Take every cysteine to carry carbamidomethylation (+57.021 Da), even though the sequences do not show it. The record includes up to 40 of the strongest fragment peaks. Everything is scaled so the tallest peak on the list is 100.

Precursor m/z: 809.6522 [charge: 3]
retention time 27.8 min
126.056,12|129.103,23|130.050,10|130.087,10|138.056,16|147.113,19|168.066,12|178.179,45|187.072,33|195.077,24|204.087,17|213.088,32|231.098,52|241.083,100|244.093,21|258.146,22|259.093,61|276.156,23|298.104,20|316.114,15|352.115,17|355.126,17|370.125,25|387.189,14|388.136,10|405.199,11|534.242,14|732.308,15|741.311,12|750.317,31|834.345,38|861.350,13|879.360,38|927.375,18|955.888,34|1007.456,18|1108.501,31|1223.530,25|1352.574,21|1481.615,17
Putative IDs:
#1 EEEEGGEGEEEDTKESEEEEK (prob. 0.99)
Modifications: none
Formula: C94H143N23O52
Calculated monoisotopic mass: 2425.9252 Da
Precursor error: +3.9 ppm
Explained intensity: 80%
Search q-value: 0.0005
From protein: Neurofilament light polypeptide (Nefl, P08551)
Residues: 508-528
Species: Mus musculus
Measured neutral mass: 2425.935 Da
Residues the ladder does not order: G6-E7, G8-E9, S16-E17
Annotation:
| m/z | ion |
|---|---|
| 129.103 | y1-H2O |
| 130.087 | y1-NH3 |
| 147.113 | y1 |
| 187.072 | internal EG |
| 231.098 | a2 |
| 241.083 | b2-H2O |
| 244.093 | internal EGG |
| 258.146 | y2-H2O |
| 259.093 | b2 |
| 276.156 | y2 |
| 298.104 | internal EEG-H2O |
| 316.114 | internal EEG |
| 370.125 | b3-H2O |
| 387.189 | y3-H2O |
| 388.136 | b3 |
| 405.199 | y3 |
| 534.242 | y4 |
| 732.308 | y6-H2O |
| 741.311 | y12^2+ |
| 750.317 | y6 |
| 834.345 | y14^2+ |
| 861.350 | y7-H2O |
| 879.360 | y7 |
| 927.375 | y16^2+ |
| 955.888 | y17^2+ |
| 1007.456 | y8 |
| 1108.501 | y9 |
| 1223.530 | y10 |
| 1352.574 | y11 |
| 1481.615 | y12 |

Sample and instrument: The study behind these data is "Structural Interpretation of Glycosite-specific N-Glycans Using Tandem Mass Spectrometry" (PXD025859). The sample: organism: Mus musculus; material: brain; treatment: fucosidase. For digestion, trypsin was used. Instrument used: Orbitrap Fusion Lumos. Fragmentation used: HCD.